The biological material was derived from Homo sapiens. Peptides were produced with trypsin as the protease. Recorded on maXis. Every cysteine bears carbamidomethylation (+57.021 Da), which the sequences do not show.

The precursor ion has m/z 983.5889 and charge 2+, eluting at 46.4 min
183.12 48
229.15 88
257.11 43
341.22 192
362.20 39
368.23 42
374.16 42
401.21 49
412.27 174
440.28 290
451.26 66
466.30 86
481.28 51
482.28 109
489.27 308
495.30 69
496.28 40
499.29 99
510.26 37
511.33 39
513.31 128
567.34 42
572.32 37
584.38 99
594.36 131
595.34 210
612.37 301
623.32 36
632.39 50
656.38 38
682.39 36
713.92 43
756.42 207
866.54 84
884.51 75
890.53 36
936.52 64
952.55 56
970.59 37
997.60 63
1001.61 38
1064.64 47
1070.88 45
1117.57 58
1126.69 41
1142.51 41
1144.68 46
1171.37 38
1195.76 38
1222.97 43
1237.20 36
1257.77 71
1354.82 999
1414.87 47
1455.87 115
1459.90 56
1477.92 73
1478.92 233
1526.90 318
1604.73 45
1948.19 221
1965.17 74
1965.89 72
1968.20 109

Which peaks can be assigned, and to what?
1354.82 is y12; 1526.90 is y14; 489.27 is y4; 612.37 is b6; 440.28 is b4; 595.34 is b6-17; 756.42 is y7; 341.22 is b3; 594.36 is b6-18; 1455.87 is y13; 229.15 is y2; 1477.92 is b14; 1257.77 is y11; 997.60 is y9; 952.55 is b9-17; 1459.90 is b14-18; 1064.64 is b10-18; 1144.68 is y10; 511.33 is b5

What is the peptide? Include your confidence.
  LNLVATPLFLKPGIPYPI [99%]